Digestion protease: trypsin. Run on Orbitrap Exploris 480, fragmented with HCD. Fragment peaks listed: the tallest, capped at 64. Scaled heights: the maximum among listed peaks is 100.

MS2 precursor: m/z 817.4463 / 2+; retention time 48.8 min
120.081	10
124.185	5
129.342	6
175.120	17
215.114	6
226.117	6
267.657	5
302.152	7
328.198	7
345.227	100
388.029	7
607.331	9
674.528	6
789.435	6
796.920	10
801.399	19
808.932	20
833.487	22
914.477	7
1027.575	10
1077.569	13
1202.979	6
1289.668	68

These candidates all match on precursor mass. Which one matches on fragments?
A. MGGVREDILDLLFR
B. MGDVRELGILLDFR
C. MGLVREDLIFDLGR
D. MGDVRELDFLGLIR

The answer is C.

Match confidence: firm
Ions assigned: 345.23 is y3; 1289.67 is b11; 833.49 is y7; 808.93 is precursor-NH3(2+); 801.40 is b7; 175.12 is y1; 1077.57 is y9; 1027.58 is b9; 120.08 is imm F; 607.33 is y5; 914.48 is b8; 302.15 is b3; 328.20 is y3-NH3; 215.11 is y2-NH3